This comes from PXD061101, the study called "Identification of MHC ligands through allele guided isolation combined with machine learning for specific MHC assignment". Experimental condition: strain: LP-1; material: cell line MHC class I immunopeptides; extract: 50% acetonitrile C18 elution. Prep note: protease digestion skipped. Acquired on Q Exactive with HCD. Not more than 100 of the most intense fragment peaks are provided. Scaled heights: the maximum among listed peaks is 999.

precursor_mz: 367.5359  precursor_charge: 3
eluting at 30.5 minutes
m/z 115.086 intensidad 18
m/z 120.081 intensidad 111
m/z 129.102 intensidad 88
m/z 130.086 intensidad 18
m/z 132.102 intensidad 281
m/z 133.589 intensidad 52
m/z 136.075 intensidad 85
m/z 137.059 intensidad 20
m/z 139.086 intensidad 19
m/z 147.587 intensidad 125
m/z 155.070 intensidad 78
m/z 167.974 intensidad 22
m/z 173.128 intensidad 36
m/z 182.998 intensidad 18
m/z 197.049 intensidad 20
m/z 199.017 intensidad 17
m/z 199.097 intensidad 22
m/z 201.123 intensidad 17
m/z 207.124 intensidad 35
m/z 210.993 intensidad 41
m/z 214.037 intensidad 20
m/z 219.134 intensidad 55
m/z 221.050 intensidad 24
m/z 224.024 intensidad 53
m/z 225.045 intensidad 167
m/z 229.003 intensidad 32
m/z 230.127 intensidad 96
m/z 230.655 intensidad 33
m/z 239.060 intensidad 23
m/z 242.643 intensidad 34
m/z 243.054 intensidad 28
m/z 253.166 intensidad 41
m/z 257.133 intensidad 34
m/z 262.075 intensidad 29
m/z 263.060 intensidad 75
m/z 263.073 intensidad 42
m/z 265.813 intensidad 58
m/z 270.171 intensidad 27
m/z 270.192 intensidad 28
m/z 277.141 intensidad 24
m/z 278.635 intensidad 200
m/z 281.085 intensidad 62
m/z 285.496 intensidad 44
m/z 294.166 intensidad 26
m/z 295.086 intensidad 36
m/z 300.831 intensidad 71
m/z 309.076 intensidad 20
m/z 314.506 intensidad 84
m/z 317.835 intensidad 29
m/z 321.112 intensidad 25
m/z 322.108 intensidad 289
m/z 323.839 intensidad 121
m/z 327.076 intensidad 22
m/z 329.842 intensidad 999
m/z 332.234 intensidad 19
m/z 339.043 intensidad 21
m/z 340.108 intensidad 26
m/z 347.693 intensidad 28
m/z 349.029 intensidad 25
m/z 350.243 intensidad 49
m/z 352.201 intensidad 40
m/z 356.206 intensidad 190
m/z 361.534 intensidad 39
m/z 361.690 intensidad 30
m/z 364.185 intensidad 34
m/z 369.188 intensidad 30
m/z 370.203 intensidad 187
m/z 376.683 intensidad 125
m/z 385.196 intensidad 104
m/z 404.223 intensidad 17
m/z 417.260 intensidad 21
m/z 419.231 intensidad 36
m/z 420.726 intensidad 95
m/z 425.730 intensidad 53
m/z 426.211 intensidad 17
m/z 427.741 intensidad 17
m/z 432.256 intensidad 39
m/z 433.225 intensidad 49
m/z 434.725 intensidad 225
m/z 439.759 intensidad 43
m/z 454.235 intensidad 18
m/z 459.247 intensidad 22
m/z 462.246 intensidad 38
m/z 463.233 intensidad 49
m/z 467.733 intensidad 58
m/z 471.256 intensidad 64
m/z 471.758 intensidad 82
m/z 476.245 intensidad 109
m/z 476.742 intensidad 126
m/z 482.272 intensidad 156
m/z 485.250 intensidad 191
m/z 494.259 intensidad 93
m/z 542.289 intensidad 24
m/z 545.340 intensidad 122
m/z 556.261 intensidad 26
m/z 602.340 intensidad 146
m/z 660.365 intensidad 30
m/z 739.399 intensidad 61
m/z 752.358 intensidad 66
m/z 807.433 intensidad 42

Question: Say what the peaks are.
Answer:
imm(F) 120.08
y1 132.10
b2(2+) 147.59
y2-H2O 201.12
y2 219.13
b2-NH3 277.14
b4(2+) 278.64
b2 294.17
precursor-H2O(3+) 361.53
b6-NH3(2+) 376.68
b6(2+) 385.20
y7(2+) 404.22
b7-NH3(2+) 433.23
b8-H2O(2+) 476.25
b8-NH3(2+) 476.74
y8(2+) 482.27
b8(2+) 485.25
y5 545.34
b4 556.26
y6 660.37
b6-NH3 752.36
y7 807.43

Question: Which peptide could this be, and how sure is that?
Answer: HRFDGRISI (99%)

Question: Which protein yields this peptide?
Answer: Voltage-dependent L-type calcium channel subunit beta-1 (CACNB1, Q02641), residues 258 to 266 (shared; other genes: 2).

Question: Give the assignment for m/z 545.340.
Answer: The peak at m/z 545.340 belongs to y5, i.e. the last 5 residues (GRISI), charge 1+.